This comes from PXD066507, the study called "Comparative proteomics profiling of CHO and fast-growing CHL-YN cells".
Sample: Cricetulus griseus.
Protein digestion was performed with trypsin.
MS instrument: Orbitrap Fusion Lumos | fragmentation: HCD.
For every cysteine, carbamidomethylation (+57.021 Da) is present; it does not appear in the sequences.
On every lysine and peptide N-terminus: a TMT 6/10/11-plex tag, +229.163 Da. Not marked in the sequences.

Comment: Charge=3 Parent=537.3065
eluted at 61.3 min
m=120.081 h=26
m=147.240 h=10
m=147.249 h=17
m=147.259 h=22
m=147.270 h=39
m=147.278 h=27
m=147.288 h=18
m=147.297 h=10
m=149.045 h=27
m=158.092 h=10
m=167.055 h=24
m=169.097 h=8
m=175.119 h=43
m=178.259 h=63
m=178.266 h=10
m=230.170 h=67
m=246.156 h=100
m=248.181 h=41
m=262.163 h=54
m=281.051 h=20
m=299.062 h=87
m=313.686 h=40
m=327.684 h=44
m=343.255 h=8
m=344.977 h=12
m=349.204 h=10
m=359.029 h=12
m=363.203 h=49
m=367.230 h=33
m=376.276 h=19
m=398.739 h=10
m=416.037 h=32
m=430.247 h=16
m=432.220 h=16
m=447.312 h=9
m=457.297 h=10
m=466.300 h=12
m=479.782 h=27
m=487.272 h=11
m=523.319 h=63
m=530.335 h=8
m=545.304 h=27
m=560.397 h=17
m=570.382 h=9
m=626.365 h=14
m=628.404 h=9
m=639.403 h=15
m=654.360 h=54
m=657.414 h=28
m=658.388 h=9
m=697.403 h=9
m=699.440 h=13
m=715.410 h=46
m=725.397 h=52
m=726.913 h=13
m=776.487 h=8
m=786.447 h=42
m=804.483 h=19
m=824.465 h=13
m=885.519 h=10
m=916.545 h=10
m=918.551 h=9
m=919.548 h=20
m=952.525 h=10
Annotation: y1 at 175.119 | y2 at 246.156 | y4 at 432.220 | y5 at 545.304 | y6 at 658.388 | y7 at 715.410 | y8 at 786.447 | y9 at 885.519 | b1 at 367.230 | b2 at 466.300 | b3 at 523.319 | b3²⁺ at 262.163 | b4 at 654.360 | b4²⁺ at 327.684 | b5 at 725.397 | b5²⁺ at 363.203 | b6 at 824.465 | b8 at 952.525 | y1-NH3 at 158.092 | y7-H2O at 697.403 | y7-H2O²⁺ at 349.204 | a4 at 626.365 | intact tag at 230.170
First choice: HVGMAVAGLLADAR
ID confidence: firm, 99%
PTMs: only the fixed ones | Chemical formula: C67[13C]4H121N20[15N]O19S | Theoretical neutral mass: 1608.8973 Da | Explained intensity: 49% | Cleavages seen: 12 of 13 | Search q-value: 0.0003